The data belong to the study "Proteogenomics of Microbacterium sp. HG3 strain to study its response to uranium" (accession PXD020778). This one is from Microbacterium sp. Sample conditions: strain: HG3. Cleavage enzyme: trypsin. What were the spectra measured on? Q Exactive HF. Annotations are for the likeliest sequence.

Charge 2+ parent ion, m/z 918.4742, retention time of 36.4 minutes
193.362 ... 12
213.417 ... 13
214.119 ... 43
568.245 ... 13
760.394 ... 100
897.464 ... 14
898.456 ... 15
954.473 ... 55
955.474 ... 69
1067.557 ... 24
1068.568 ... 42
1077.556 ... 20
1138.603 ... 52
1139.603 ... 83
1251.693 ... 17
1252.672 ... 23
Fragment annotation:
214.119,b2
568.245,b7-17
760.394,y8
897.464,y9
954.473,y10
1067.557,y11
1138.603,y12
1251.693,y13
Candidate peptides:
  VNADGGAIALGHPLGSSGSR - probable
Modifications: none
Theoretical neutral mass: 1834.9286 Da
Error: +2.9 ppm
Bonds covered: 7 of 19
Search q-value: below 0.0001
Observed mass: 1834.934 Da
Order taken from the database: V1-N2, A3-A7, P13-R20